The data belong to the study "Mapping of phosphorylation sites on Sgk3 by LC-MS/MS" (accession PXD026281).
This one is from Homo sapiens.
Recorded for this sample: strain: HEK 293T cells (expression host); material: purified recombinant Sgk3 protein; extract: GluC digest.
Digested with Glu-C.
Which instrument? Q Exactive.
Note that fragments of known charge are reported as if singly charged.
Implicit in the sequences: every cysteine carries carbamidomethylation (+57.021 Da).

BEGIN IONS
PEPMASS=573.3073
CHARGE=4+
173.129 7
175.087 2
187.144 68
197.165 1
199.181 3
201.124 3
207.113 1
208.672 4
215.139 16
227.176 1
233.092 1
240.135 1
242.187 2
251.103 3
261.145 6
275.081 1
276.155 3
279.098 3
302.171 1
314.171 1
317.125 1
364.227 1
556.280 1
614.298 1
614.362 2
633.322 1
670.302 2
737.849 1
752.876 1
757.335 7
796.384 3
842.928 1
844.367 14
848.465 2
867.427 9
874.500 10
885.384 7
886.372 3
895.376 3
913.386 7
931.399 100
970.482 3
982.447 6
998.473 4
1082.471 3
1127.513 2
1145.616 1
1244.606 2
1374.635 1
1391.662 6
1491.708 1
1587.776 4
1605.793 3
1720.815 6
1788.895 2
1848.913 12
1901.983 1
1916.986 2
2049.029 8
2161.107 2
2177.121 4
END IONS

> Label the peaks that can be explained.
- y15, 1848.91
- y7, 874.50
- y17, 2049.03
- y2, 261.15
- y11, 1391.66
- y14, 1720.82
- y18, 2177.12
- y13-H2O, 1587.78
- y13, 1605.79
- b2, 242.19
- y11-NH3, 1374.64
- y12 2+, 752.88
- y6-H2O 2+, 364.23
- b16, 1901.98
- b14-NH3 2+, 842.93

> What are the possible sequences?
IKSIKDTICNQDERISKLE (high, 99%)